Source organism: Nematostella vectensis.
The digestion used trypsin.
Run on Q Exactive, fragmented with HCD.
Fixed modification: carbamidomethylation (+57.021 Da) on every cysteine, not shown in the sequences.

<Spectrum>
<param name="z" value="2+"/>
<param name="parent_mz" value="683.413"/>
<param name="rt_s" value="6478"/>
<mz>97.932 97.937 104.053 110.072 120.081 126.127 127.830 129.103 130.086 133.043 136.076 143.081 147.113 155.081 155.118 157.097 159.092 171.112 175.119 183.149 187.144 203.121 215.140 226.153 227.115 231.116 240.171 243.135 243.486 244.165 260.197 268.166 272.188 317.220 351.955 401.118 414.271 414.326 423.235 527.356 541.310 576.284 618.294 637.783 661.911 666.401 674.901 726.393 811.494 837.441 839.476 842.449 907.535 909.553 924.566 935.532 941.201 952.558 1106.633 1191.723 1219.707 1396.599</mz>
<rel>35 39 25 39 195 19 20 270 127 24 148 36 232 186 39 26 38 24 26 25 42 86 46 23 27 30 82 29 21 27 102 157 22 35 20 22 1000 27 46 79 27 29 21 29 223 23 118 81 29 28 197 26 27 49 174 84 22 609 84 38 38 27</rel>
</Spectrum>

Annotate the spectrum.
y1+ +K 147.113; y2+ +I 260.197; y3+ +G 317.220; y4+ +P 414.271; y5+ +I 527.356; b1+ +[Carbamyl]-L 157.097; b4+ +LRD 541.310; b6+ +QG 726.393; b7+ +I 839.476; b8+ +I 952.558; b10+ +PG 1106.633; b11+ +I 1219.707; y1-NH3+ 130.086; y11-H2O+ 1191.723; b8-NH3+ 935.532; a1+ 129.103; a8+ 924.566; precursor-NH3++ 674.901; internal PG 155.081; internal GI 171.112; internal IPG 268.166

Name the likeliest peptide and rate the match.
{"[Carbamyl]-LLRDQGIIPGIK": 0.85}

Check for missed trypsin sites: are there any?
Count: 1. Location: after R3.